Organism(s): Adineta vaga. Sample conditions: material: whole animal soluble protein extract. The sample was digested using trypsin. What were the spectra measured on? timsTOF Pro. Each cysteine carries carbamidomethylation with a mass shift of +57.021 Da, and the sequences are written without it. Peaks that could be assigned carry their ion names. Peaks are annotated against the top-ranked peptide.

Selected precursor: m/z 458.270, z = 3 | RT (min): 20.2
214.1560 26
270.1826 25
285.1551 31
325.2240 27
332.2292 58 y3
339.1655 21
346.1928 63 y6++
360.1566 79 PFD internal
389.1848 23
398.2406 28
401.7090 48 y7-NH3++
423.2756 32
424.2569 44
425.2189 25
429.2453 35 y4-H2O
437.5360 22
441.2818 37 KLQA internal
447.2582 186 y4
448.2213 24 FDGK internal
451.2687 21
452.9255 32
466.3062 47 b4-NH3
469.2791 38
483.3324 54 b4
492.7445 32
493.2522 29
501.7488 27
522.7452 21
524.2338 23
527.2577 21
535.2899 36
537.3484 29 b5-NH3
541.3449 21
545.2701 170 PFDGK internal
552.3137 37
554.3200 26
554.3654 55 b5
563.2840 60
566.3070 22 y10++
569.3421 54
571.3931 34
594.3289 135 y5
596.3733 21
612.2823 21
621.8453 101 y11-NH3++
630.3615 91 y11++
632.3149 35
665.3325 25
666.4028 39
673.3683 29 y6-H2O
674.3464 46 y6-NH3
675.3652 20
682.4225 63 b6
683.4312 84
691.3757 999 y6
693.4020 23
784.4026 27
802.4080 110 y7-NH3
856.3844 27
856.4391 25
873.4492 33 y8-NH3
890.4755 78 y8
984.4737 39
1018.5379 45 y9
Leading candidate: IKLQAQPFDGKK (near certain)
Calculated monoisotopic mass: 1371.7874 Da
Matched intensity: 69%
Observed mass: 1371.788 Da
Residues whose order the peaks leave open: G10-K12